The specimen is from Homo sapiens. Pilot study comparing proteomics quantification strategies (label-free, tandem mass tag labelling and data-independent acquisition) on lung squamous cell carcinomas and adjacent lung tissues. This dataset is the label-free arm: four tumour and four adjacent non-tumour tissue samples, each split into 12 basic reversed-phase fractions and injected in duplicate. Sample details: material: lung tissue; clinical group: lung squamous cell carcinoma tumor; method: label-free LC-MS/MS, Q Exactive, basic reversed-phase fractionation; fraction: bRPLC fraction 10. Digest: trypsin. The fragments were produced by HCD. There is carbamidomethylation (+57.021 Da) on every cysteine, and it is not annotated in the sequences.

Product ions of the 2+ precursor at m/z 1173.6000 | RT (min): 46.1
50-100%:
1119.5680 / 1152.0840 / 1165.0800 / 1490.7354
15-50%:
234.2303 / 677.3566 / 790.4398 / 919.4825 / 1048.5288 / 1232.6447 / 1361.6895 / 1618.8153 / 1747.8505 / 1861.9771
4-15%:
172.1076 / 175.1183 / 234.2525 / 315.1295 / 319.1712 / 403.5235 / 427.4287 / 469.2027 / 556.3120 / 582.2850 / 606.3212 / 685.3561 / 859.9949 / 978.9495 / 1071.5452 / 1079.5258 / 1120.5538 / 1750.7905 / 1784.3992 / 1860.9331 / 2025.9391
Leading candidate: [Carbamyl]-KQADLEKEELAEELASSLSGR (0.90)
Modified residues: carbamylation on the N-terminus
Chemical formula: C97H164N28O39
Monoisotopic mass: 2345.1710 Da
Explained intensity: 71%
Backbone bonds with an ion: 15 of 20
Source protein: Myosin-11 (MYH11, P35749)
Protein's organism: Homo sapiens
Measured neutral mass: 2345.185 Da
Explained peaks: 1165.0800 precursor-NH3++, 1490.7354 y14+, 1119.5680 y11+, 1618.8153 y15+, 1361.6895 y13+, 1747.8505 y16+, 790.4398 y8+, 919.4825 y9+, 1232.6447 y12+, 677.3566 y7+, 1048.5288 y10+, 606.3212 y6+, 1860.9331 y17+, 1079.5258 y20-NH3++, 319.1712 y3+, 469.2027 b4-NH3+, 582.2850 b5-NH3+, 175.1183 y1+, 172.1076 b1+, 315.1295 QAD internal